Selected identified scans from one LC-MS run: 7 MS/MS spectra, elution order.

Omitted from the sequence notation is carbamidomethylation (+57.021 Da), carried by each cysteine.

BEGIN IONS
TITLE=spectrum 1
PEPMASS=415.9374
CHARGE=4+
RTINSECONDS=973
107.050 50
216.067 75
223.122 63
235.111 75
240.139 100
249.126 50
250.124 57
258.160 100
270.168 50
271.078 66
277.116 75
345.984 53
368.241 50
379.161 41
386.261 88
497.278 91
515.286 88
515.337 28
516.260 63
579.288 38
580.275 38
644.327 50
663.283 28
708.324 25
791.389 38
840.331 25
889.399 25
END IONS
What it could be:
- TFSVHLNTMCYCK (0.90)
PTMs: only the fixed ones
Protein's organism: Mus musculus
Order taken from the database: T1-F2, V4-M9, C10-K13
Annotation:
249.126: b2
516.260: b9 2+
663.283: y10 2+

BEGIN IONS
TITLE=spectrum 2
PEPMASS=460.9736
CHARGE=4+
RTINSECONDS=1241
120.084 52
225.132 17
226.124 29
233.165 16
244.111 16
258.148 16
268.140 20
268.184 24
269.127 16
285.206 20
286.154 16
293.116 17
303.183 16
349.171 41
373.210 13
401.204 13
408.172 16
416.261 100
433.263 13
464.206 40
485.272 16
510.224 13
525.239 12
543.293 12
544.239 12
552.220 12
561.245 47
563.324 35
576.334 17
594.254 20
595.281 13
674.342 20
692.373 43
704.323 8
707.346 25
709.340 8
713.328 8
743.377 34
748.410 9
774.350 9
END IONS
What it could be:
- RKPM[+15.9949]SQEEM[+15.9949]EFIQR (0.90)
PTMs: oxidation on M4 and oxidation on M9
Order taken from the database: R1-K2, P3-M9, Q13-R14
Annotation:
285.206: b2
286.154: y2-NH3
303.183: y2
416.261: y3
563.324: y4
692.373: y5

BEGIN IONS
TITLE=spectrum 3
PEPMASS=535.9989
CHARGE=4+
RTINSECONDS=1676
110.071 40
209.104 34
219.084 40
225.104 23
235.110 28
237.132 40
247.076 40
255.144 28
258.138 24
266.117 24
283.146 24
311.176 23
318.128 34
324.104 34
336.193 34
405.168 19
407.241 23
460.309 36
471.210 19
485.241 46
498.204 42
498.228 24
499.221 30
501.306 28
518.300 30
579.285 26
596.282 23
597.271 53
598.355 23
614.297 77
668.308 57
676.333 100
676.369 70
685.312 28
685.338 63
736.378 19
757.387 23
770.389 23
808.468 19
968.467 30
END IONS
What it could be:
- VVHAFDM[+15.9949]EDLGDKAVYCR (0.90)
PTMs: oxidation on M7
Protein's organism: Mus musculus
Order taken from the database: V1-H3, F5-L10, G11-K13, Y16-R18
Annotation:
110.071: immonium H
336.193: b3
407.241: b4
498.204: y3
597.271: y4
668.308: y5
968.467: y8

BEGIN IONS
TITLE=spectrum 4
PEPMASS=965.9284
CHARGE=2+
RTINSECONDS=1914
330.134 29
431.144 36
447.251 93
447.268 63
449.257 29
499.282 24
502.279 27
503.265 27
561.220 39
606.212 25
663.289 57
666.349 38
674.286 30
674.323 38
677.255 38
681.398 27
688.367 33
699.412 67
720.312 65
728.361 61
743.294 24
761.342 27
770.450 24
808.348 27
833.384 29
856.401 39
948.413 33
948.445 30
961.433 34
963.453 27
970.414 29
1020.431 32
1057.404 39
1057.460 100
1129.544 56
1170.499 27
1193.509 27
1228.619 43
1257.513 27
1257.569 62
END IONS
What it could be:
- [+42.0106]-STNTDLSLSSYDEGQGSK (0.90)
PTMs: acetylation on the N-terminus
Protein's organism: Mus musculus
Order taken from the database: S1-D5, S10-Y11, D12-K18
Annotation:
561.220: b5
720.312: y7
761.342: b7
856.401: b8-H2O
961.433: b9
970.414: y9
1057.460: y10
1193.509: b11-H2O
1257.569: y12

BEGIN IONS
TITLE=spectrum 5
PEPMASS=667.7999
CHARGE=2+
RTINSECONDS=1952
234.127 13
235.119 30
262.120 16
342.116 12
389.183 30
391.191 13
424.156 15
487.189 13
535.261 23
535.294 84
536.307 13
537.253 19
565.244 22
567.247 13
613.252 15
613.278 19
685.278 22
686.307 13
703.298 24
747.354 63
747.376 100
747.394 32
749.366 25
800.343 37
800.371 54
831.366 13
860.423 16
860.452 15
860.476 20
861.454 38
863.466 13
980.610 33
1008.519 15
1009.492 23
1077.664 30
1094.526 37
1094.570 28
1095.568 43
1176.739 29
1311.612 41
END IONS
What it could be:
- NFNQAFGFM[+15.9949]SR (0.90)
PTMs: oxidation on M9
Protein's organism: Mus musculus
Order taken from the database: N1-F2, N3-Q4, A5-F6, G7-R11
Annotation:
234.127: a2
262.120: b2
487.189: b4-NH3
537.253: y9 2+
613.278: y5
831.366: y7
1009.492: y9-CH4SO

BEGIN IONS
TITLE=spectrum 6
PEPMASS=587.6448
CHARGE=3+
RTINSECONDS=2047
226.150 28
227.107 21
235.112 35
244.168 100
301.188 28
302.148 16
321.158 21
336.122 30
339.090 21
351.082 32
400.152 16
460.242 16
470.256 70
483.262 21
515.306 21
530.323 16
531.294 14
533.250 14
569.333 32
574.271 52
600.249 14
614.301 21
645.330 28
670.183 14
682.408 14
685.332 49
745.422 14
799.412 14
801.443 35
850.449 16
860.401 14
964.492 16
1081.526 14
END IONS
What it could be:
- KGMNTLVGYDLVPEPK (0.90)
PTMs: none
Protein's organism: Mus musculus
Order taken from the database: K1-L6, V7-G8, P13-E14, P15-K16
Annotation:
244.168: y2
336.122: int. GYD
470.256: y4
569.333: y5
645.330: b6
682.408: y6
799.412: b15-NH3 2+
801.443: b8
964.492: b9

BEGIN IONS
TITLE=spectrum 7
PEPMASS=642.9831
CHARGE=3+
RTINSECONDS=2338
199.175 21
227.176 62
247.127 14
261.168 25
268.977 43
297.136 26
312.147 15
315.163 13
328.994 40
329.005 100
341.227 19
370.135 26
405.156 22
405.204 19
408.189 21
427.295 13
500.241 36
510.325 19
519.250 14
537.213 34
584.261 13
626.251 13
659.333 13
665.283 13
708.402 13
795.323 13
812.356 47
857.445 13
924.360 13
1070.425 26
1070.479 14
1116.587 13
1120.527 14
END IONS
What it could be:
- LILSTDTLEEFQEM[+15.9949]NK (0.90)
PTMs: oxidation on M14
Protein's organism: Mus musculus
Order taken from the database: L3-S4, T5-L8, Q12-E13, M14-K16
Annotation:
227.176: b2
408.189: y3
427.295: b4
510.325: b5-H2O
665.283: y5
795.323: y6-NH3
812.356: y6
924.360: y7-NH3
1070.425: y8

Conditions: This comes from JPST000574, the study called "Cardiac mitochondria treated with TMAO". The sample was sourced from Mus musculus. Recorded for this sample: run type: fraction series; material: cardiac mitochondria; extract: SDS-PAGE in-gel tryptic digest. The proteins were cleaved with trypsin. These spectra were measured on TripleTOF 5600.